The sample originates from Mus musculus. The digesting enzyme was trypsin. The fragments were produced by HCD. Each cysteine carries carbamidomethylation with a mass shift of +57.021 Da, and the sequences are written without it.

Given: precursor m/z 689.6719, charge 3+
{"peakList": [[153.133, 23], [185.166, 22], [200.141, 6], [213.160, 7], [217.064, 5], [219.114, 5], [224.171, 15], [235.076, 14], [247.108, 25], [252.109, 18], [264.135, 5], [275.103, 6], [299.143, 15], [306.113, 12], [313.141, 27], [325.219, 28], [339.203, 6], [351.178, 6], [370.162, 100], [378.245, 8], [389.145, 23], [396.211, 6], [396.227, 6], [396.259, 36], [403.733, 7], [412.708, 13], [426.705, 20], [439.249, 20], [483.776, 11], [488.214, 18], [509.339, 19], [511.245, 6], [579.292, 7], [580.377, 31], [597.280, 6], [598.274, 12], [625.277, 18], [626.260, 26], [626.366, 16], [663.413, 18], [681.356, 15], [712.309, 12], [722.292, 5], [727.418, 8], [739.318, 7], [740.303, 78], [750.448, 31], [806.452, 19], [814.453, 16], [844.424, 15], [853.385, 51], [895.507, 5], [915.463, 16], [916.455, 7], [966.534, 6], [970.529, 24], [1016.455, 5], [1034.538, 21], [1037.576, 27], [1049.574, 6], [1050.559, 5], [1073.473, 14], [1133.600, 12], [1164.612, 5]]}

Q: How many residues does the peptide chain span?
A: 18 residues long.

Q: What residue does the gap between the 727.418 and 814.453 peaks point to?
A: The residue matching the gap of 87.035 is serine (S), residue mass 87.032.

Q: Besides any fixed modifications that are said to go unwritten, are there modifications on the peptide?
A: Modified: yes (oxidation on M12 and a heavy SILAC label on K18).

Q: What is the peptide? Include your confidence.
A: QYDVHNLYGYSM(ox)AIATAK(+6)
P(correct): 0.99

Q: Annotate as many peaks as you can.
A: {"370.162": "b6-H2O++", "740.303": "b6-NH3+", "853.385": "b7-NH3+", "396.259": "y4+", "750.448": "y8-CH4SO+", "580.377": "y6+", "325.219": "y3+", "313.141": "b5-H2O++", "626.260": "b5-NH3+", "970.529": "y10-CH4SO+", "153.133": "y1+", "389.145": "b3-H2O+", "1034.538": "y10+", "426.705": "b7-H2O++", "509.339": "y5+", "252.109": "int(HN)", "663.413": "y7-CH4SO+", "625.277": "b5-H2O+", "488.214": "b4-H2O+", "814.453": "y8+", "224.171": "y2+", "235.076": "int(SM(ox))", "1073.473": "b9-NH3+", "306.113": "int(SM(ox)A)", "1133.600": "y11-CH4SO+", "378.245": "y4-H2O+", "727.418": "y7+", "739.318": "b6-H2O+", "351.178": "int(VHN)", "275.103": "b2-NH3+", "264.135": "a2+", "1016.455": "b8-NH3+", "217.064": "int(SM(ox)-H2O)"}

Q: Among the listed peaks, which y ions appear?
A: y1, y2, y3, y4, y5, y6, y7, y8 and y10.

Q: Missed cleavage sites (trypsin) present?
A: The peptide contains none.

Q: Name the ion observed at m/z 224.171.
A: m/z 224.171 is y2+: the last 2 residues (AK), charge 1+.